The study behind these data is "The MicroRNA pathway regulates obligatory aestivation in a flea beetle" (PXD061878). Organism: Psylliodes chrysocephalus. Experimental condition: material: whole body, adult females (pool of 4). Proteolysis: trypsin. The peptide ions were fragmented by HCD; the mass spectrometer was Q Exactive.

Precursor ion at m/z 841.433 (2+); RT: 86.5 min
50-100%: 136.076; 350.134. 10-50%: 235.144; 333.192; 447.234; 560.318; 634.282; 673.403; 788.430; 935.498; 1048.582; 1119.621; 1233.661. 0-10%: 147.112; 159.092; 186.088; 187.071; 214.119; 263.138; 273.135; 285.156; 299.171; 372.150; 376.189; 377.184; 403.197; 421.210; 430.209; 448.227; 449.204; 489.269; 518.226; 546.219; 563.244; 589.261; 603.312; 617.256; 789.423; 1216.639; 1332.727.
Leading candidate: ADYVNAIFDIINWK [secure]
Modifications: none; Theoretical neutral mass: 1680.8512 Da; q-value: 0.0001; Organism: Psylliodes chrysocephalus; Observed mass: 1680.851 Da; Residues whose order the peaks leave open: A1-D2
Fragment assignments:
136.08 → Imm-Y
147.11 → y1
159.09 → Imm-W
186.09 → internal NA
187.07 → b2
214.12 → internal VN
235.14 → internal YV-CO
263.14 → internal YV
285.16 → internal VNA
299.17 → internal NAI
333.19 → y2
350.13 → b3
376.19 → internal IFD
377.18 → internal YVN
421.21 → a4
430.21 → y3-NH3
447.23 → y3
449.20 → b4
489.27 → internal IFDI
546.22 → b5-NH3
560.32 → y4
563.24 → b5
617.26 → b6-NH3
634.28 → b6
673.40 → y5
788.43 → y6
935.50 → y7
1048.58 → y8
1119.62 → y9
1216.64 → y10-NH3
1233.66 → y10
1332.73 → y11